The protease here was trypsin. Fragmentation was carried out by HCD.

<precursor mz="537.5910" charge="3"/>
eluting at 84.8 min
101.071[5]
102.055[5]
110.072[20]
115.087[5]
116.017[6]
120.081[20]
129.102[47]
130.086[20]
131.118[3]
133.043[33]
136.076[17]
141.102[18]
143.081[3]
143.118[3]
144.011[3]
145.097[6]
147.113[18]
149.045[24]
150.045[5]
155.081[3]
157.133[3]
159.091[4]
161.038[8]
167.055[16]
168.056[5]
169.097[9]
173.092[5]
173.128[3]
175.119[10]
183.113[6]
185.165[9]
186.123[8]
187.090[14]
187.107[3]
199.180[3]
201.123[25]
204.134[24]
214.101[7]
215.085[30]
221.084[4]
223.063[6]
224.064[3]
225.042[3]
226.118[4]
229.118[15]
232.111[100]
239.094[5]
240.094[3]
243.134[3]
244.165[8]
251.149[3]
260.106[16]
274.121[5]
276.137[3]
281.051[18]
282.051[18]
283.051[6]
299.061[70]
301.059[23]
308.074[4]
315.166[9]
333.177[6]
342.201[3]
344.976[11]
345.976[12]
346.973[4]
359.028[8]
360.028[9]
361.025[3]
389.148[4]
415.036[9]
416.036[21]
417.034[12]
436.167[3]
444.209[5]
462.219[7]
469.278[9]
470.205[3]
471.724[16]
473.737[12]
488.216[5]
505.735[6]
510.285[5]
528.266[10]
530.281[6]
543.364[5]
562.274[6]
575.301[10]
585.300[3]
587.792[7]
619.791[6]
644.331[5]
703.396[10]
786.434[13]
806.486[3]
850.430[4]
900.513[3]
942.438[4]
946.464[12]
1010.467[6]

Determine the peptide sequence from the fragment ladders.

Neutral mass 1609.751 Da (precursor m/z 537.5910, 3+).

We read the y series from the C-terminus, starting from water plus a proton (19.018):
y1 147.113: +128.095 = K
y2 204.134: +57.021 = G
y3 333.177: +129.043 = E
y4 462.219: +129.042 = E
y5 575.301: +113.082 = L/I
y6 703.396: +128.095 = K
y7 850.430: +147.034 = M(+15.99)
y8 1010.467: +160.037 = C(+57.02)
Gap from the last y ion to MH+: 600.29 = a stretch of undetermined residues

The b ions, taken from the N-terminus, build up from a proton (1.007):
b2 260.106: +259.099 = a gap, perhaps C(+57.02) + V, or M + Q
b4 488.216: +228.110 = a gap, perhaps D + L/I, or E + V, or M + P

Between the cleavages of b 488.216 and y 1010.467, by the precursor mass: 113.08 = L/I

Putting the steps together: <259.099><228.110>LC(cam)M(ox)KLEEGK. This is not a full sequence. L stands for leucine or isoleucine, which have the same mass.

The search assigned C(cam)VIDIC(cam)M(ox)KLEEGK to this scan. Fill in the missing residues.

The gap of 259.099 is C(cam)V, calculated 259.099.
The gap of 228.110 is ID, calculated 228.111.
Its calculated mass is 1609.751 Da, and the precursor gives 1609.751.

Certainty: 0.99
Peak assignments:
imm. E: 102.06
y1-18: 129.10
y1-17: 130.09
a1: 133.04
y1: 147.11
y2-18: 186.12
y2-17: 187.11
y2: 204.13
a2: 232.11
b2: 260.11
y3-18: 315.17
y3: 333.18
internal-IDI: 342.20
internal-DIC(cam): 389.15
internal-C(cam)M(ox)K: 436.17
y4-18: 444.21
y4: 462.22
b4-18: 470.21
y8-64^2+: 473.74
b4: 488.22
y8^2+: 505.74
y9-64^2+: 530.28
y9^2+: 562.27
y5: 575.30
y10-64^2+: 587.79
y10^2+: 619.79
y6: 703.40
y7-64: 786.43
y7: 850.43
y8-64: 946.46
y8: 1010.47